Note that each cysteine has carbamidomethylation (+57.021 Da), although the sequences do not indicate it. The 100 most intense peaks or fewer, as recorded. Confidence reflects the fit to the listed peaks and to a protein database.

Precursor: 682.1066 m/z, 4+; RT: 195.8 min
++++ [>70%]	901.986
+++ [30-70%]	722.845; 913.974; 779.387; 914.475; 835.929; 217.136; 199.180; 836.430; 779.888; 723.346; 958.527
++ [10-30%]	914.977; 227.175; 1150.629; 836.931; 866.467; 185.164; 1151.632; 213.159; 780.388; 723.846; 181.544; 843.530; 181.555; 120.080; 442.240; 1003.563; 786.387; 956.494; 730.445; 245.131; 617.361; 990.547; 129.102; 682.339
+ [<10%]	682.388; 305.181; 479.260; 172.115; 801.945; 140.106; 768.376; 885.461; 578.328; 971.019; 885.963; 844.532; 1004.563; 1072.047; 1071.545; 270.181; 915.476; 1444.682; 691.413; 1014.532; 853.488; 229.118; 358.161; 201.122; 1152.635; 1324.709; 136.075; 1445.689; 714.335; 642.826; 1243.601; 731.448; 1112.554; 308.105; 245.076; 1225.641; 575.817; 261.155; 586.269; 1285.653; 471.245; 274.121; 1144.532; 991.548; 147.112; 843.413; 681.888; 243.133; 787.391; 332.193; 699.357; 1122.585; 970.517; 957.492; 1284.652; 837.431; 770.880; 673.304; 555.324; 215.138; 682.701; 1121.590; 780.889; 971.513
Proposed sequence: ILEDLDSLGVLICYMHNK(prop)IHSAK [90%]
Monoisotopic mass: 2724.3979 Da; Protein match: Acyl-coenzyme A thioesterase 9, mitochondrial (ACOT9, Q9Y305); Protein positions: 116-138; Organism: Homo sapiens; Measured neutral mass: 2724.397 Da
Assignments:
722.845	y11++
913.974	y15++
779.387	y12++
914.475	y15++ 13C
835.929	y13++
199.180	a2+
836.430	y13++ 13C
779.888	y12++ 13C
723.346	y11++ 13C
914.977	y15++ 13C2
227.175	b2+
1150.629	b11-H2O+
836.931	y13++ 13C2
185.164	VL-CO internal
1151.632	b11-H2O+ 13C
213.159	VL internal
780.388	y12++ 13C2
723.846	y11++ 13C2
442.240	y4+
786.387	b7+
956.494	b9+
990.547	y8+
129.102	y1-H2O+
305.181	y3+
768.376	b7-H2O+
885.461	y14++
971.019	y16++ 13C
885.963	y14++ 13C
1072.047	y18++ 13C
1071.545	y18++
270.181	LGV internal
915.476	y15++ 13C3
1444.682	y11+
853.488	y7+
229.118	DL internal
358.161	LED internal
201.122	y2-NH3+
1152.635	b11-H2O+ 13C2
136.075	imm Y
1445.689	y11+ 13C
714.335	y11-NH3++
642.826	y10++
245.076	ED internal
1285.653	y10+ 13C
471.245	b4+
274.121	IC internal
991.548	y8+ 13C
147.112	y1+
243.133	LE internal
787.391	b7+ 13C
699.357	b6+
1122.585	y9+ 13C
970.517	y16++
957.492	b9+ 13C
1284.652	y10+
837.431	y13++ 13C3
770.880	y12-NH3++
555.324	y5+
215.138	LE-CO internal
1121.590	y9+
780.889	y12++ 13C3
971.513	y16++ 13C2

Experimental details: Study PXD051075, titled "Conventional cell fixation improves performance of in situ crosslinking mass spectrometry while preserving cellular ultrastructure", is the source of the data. The study's record names Escherichia coli and Homo sapiens. Conditions of this sample: strain: A549; material: cells; treatment: no fixation; dose: 1 mM labeling reagent; time: 30 min labeling; medium: Ham's F-12K with 10% FBS. Cleavage enzyme: trypsin. The mass spectrometer used was Orbitrap Eclipse, with HCD as the fragmentation method.